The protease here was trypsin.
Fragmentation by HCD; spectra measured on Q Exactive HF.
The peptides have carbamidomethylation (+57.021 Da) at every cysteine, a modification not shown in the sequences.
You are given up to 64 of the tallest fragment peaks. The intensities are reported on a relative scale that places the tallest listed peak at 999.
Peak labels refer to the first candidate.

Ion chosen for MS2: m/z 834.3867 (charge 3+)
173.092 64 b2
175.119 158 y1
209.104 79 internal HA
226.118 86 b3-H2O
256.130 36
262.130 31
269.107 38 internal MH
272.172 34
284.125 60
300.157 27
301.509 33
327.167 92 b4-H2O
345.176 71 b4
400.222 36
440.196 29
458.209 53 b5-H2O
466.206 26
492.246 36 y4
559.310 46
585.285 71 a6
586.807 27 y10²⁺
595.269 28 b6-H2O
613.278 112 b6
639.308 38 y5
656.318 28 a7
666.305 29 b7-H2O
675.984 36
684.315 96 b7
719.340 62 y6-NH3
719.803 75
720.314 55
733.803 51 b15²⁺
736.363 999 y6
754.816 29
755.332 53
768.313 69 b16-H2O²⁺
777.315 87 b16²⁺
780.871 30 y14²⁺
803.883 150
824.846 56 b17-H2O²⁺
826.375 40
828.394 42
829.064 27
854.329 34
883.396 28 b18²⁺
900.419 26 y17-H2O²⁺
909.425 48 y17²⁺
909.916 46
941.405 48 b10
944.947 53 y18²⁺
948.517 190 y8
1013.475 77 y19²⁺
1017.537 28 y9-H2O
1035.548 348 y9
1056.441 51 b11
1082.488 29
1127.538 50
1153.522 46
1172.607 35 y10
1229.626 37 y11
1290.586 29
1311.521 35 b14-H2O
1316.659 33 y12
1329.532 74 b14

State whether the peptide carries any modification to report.
Nope.

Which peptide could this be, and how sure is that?
1. ATATMHAAADDESGHSLVPFSTER	firm, 99%

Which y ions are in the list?
y1, y4, y5, y6, y8, y9, y10, y11, y12, y14, y17, y18 and y19.

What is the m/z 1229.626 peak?
m/z 1229.626 is due to y11, that is, the last 11 residues (GHSLVPFSTER), charge 1+.